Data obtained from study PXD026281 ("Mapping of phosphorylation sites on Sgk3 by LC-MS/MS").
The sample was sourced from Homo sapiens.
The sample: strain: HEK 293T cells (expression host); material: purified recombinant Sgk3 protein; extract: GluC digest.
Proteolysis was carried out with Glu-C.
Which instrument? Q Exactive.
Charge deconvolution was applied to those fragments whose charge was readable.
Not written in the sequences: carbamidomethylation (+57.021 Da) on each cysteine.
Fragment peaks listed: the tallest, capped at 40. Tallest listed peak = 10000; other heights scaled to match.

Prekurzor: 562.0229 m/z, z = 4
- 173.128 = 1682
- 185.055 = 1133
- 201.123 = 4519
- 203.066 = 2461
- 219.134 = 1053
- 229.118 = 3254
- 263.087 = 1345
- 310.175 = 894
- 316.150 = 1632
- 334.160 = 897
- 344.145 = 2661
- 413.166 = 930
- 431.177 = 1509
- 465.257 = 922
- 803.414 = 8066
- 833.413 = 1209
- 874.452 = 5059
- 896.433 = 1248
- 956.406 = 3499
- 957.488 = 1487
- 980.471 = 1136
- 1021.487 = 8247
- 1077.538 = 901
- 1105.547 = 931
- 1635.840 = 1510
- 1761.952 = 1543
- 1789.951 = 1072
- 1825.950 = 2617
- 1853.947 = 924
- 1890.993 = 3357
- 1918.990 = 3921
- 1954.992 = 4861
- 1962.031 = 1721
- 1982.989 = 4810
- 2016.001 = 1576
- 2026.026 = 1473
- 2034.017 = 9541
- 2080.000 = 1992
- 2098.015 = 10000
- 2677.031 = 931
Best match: VERRFDAM[Oxidation]PFTLRAFEDE
Match probability: 99%
Could also be: nothing close
Mods: oxidation on M8
Molecular formula: C99H149N27O31S
Explained intensity: 69%
Bond coverage: 9 of 17
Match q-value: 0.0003
Protein match: Proliferation-associated protein 2G4 (PA2G4, Q9UQ80)
Residues: 269-286
Species: Homo sapiens
Marked peaks: y2 +DE (263.087); y8 (980.471); b2 +VE (229.118); b6 (803.414); b7 +A (874.452); b8 +M[Oxidation] (1021.487); b13 (1635.840); b15 +AF (1853.947); b16 +E (1982.989); b17 +D (2098.015); b8-CH4SO (957.488); b15-CH4SO (1789.951); b16-CH4SO (1918.990); b17-CH4SO (2034.017); b17-H2O (2080.000); a2 (201.123); a15 (1825.950); a16 (1954.992)